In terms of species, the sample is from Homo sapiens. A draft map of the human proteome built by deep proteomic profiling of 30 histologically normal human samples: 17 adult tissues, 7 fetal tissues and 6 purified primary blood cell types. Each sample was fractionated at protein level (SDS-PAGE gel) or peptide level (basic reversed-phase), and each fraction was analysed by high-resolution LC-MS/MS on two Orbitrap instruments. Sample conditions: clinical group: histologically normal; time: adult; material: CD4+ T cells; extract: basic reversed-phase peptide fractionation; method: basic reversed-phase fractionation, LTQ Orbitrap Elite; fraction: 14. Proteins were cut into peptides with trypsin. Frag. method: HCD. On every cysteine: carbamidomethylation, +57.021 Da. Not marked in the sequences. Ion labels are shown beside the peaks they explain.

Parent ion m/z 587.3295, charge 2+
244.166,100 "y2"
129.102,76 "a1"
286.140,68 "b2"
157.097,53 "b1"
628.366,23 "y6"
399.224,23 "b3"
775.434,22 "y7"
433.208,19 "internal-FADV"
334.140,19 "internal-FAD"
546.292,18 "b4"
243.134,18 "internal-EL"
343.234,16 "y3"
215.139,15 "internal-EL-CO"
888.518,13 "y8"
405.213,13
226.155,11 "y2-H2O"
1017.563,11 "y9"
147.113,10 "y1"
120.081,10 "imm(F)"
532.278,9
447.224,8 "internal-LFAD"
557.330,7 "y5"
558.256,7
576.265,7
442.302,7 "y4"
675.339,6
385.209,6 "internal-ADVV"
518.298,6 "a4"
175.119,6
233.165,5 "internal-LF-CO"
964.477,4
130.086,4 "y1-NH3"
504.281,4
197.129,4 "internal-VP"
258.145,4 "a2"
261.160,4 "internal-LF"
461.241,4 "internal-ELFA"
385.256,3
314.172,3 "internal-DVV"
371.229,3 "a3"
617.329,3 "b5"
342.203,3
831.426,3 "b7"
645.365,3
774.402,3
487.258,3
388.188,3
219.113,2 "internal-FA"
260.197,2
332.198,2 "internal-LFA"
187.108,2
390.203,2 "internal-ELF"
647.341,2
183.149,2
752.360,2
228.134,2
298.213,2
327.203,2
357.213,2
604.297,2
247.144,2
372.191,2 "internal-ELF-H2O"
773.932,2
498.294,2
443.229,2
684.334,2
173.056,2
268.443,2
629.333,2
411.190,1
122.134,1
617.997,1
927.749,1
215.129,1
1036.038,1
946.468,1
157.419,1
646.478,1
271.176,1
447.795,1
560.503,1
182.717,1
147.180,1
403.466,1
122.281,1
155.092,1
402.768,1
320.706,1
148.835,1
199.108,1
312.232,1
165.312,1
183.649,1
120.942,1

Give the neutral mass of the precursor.
(m/z − 1.00728) × 2 = 1172.644 Da.

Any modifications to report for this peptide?
Yes, namely carbamylation on the N-terminus.

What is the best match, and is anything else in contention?
(carb)-IELFADVVPK
Assignment confidence: secure, 99%